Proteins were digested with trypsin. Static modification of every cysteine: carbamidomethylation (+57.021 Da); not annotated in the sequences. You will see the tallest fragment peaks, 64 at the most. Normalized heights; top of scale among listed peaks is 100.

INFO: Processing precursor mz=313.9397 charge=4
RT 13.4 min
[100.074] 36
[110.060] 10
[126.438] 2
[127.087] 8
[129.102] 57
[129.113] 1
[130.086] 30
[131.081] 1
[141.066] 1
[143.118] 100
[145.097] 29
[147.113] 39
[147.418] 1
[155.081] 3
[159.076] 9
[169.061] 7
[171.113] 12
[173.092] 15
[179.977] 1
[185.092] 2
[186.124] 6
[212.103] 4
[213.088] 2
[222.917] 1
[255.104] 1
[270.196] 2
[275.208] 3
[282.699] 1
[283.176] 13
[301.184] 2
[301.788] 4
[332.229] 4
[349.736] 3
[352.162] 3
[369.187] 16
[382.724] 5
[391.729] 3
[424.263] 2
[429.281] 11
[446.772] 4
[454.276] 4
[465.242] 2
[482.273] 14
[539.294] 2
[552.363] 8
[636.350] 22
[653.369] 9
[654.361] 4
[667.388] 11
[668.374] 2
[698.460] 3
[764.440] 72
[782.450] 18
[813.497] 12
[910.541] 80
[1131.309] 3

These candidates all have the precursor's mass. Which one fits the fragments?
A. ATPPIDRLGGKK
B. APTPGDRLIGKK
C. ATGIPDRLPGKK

ATGIPDRLPGKK, labeled C.

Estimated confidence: 0.99
Matched peaks: 147.113 is y1 | 275.208 is y2 | 332.229 is y3 | 429.281 is y4 | 698.460 is y6 | 349.736 is y6 2+ | 813.497 is y7 | 910.541 is y8 | 173.092 is b2 | 129.102 is y1-H2O | 130.086 is y1-NH3 | 446.772 is y8-H2O 2+ | 155.081 is b2-H2O | 212.103 is b3-H2O | 145.097 is a2 | 283.176 is PGK internal | 369.187 is PDR internal | 424.263 is RLPG internal | 482.273 is IPDR internal | 129.113 is imm R